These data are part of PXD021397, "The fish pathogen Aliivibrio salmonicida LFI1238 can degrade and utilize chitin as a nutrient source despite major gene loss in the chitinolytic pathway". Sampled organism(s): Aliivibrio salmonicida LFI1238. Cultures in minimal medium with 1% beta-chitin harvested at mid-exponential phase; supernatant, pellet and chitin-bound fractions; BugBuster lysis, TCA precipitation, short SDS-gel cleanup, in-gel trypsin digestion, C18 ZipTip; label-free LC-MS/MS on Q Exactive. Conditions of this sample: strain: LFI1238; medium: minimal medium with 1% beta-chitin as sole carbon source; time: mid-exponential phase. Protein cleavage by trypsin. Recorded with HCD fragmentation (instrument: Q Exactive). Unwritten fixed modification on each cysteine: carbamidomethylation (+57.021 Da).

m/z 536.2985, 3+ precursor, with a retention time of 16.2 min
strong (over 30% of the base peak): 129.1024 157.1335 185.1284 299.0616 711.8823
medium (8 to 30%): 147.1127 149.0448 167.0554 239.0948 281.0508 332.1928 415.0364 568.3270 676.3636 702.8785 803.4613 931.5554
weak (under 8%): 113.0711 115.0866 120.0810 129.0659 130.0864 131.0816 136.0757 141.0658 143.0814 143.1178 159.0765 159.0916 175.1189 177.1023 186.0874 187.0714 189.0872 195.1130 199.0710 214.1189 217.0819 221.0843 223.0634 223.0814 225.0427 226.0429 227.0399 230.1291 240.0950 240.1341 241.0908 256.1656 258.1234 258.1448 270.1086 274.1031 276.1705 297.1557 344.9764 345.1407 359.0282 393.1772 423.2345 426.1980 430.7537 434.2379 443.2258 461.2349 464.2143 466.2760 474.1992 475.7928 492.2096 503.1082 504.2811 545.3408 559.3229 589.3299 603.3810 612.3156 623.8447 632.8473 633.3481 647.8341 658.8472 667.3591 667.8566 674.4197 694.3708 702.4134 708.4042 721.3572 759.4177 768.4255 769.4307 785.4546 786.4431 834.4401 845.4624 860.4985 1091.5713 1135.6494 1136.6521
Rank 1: AIASEGFKTLKEGQK
Est. probability: 99%
Modified residues: none; Elemental formula: C71H119N19O23; Precursor error: +0.7 ppm; Backbone bonds with an ion: 12 of 14; Protein: Cold shock protein (cspV, B6EP01); Location: 35-49; Organism: Aliivibrio salmonicida; Stretches of unproven order: G6-F7, G13-Q14
Annotated peaks: 147.1127 -> y1 +K; 332.1928 -> y3 +GQ; 461.2349 -> y4 +E; 589.3299 -> y5 +K; 702.4134 -> y6 +L; 803.4613 -> y7 +T; 931.5554 -> y8 +K; 1135.6494 -> y10 +GF; 568.3270 -> y10(2+); 632.8473 -> y11(2+) +E; 676.3636 -> y12(2+) +S; 711.8823 -> y13(2+) +A; 768.4255 -> y14(2+) +I; 185.1284 -> b2 +AI; 256.1656 -> b3 +A; 129.1024 -> y1-H2O; 130.0864 -> y1-NH3; 258.1448 -> y2-NH3; 443.2258 -> y4-H2O; 785.4546 -> y7-H2O; 559.3229 -> y10-H2O(2+); 623.8447 -> y11-H2O(2+); 667.3591 -> y12-H2O(2+); 667.8566 -> y12-NH3(2+); 702.8785 -> y13-H2O(2+); 759.4177 -> y14-H2O(2+); 157.1335 -> a2; 131.0816 -> internal AS-CO; 141.0658 -> internal AS-H2O; 159.0765 -> internal AS; 186.0874 -> internal GQ; 187.0714 -> internal EG; 189.0872 -> internal SE-CO; 199.0710 -> internal SE-H2O; 217.0819 -> internal SE; 274.1031 -> internal SEG; 276.1705 -> internal FK; 345.1407 -> internal ASEG; 434.2379 -> internal GFKT; 120.0810 -> imm. F; 633.3481 -> y11(2+) iso1; 1136.6521 -> y10 iso1